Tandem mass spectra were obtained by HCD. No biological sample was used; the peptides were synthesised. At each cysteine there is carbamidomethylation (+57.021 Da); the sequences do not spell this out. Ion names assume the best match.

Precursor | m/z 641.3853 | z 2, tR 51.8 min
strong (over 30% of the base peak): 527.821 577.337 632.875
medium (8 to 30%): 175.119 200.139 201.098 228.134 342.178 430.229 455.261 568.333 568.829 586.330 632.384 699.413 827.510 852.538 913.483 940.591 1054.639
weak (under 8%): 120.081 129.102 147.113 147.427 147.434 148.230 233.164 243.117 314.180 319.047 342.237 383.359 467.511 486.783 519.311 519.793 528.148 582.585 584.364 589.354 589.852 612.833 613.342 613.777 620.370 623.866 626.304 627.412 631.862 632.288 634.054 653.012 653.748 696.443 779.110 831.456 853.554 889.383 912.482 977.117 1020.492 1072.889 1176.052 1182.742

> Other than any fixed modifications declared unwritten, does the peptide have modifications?
The answer is no.

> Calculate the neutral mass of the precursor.
Take the m/z, subtract 1.00728, multiply what remains by 2, and you get 1280.756 Da.

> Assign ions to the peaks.
147.113 y1 +K; 430.229 y4 +PGE; 586.330 y5 +R; 699.413 y6 +L; 827.510 y7 +K; 940.591 y8 +L; 1054.639 y9 +N; 527.821 y9^2+; 584.364 y10^2+ +L; 228.134 b2 +NL; 342.178 b3 +N; 455.261 b4 +L; 696.443 b6 +KL; 852.538 b7 +R; 568.333 b10^2+ +PGE; 129.102 y1-H2O; 519.311 y9-NH3^2+; 200.139 a2; 314.180 a3; 632.384 parent-H2O^2+; 632.875 parent-NH3^2+

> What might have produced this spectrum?
NLNLKLRPGEK
ID confidence: 99%
Alternative assignments: n/a